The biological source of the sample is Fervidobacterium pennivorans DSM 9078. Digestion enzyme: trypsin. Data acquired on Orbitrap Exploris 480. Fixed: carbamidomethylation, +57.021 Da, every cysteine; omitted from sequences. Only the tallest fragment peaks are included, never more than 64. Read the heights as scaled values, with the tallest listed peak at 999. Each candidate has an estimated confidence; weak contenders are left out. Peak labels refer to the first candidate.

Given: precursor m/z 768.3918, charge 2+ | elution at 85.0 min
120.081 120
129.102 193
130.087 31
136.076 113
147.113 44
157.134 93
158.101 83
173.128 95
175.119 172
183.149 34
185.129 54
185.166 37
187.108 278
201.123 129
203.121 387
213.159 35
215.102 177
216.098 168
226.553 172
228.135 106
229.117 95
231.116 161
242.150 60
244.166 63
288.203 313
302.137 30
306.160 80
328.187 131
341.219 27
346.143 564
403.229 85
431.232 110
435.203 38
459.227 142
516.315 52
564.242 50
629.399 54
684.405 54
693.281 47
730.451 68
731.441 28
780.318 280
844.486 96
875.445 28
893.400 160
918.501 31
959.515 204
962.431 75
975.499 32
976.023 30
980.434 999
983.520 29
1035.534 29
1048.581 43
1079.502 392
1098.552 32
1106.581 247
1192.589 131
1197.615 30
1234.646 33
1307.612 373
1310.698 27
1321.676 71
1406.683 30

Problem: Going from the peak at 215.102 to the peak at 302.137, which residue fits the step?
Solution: Between the peaks lies a gap of 87.035, matching serine (S), for which the residue mass is 87.032.

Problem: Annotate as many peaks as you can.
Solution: y1 (175.119), y2 (288.203), y3 (403.229), y4 (516.315), y5 (629.399), y6 (730.451), y7 (844.486), y8 (959.515), y9 (1106.581), y10 (1234.646), y11 (1321.676), b2 (215.102), b3 (302.137), a2 (187.108), imm F (120.081)

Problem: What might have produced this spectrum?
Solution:
- DVSQFDNTLIDIR - 0.99

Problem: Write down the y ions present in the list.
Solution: y1, y2, y3, y4, y5, y6, y7, y8, y9, y10 and y11.

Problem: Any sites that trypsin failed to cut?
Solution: Count: 0.

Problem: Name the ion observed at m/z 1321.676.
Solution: The ion y11 gives the peak at m/z 1321.676; it corresponds to the last 11 residues (SQFDNTLIDIR), charge 1+.